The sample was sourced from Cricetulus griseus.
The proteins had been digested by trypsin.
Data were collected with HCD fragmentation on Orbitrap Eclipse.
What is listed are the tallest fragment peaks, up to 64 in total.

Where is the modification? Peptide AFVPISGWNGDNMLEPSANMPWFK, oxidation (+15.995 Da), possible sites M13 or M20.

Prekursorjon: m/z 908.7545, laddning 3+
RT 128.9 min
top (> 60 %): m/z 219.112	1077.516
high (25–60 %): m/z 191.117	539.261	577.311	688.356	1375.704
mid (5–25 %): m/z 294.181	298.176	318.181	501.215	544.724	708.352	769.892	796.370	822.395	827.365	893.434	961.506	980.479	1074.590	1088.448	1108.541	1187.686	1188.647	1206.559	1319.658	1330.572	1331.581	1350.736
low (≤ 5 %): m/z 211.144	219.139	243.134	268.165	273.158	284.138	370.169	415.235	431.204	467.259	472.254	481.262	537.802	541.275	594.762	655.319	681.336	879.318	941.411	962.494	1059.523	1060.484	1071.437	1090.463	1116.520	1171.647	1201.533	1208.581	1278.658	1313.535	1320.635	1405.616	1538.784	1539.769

Putting the modification on M13 matches y9++ at 539.261, y9+ at 1077.516 and y10+ at 1206.559; putting it on M20 does not. The answer is M13, corresponding to AFVPISGWNGDNM(ox)LEPSANMPWFK.

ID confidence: 0.95
Peak annotations:
294.181 → y2+
577.311 → y4+
708.352 → y5+
822.395 → y6+
893.434 → y7+
1077.516 → y9+
539.261 → y9++
1206.559 → y10+
219.112 → b2+
318.181 → b3+
415.235 → b4+
1405.616 → b13+
1060.484 → y9-NH3+
1090.463 → y19-NH3++
191.117 → a2+
211.144 → internal PI
243.134 → internal LE
284.138 → internal PW
298.176 → internal PIS
370.169 → internal PSAN
431.204 → internal PWF
501.215 → internal PSANM
541.275 → internal PISGW
655.319 → internal PISGWN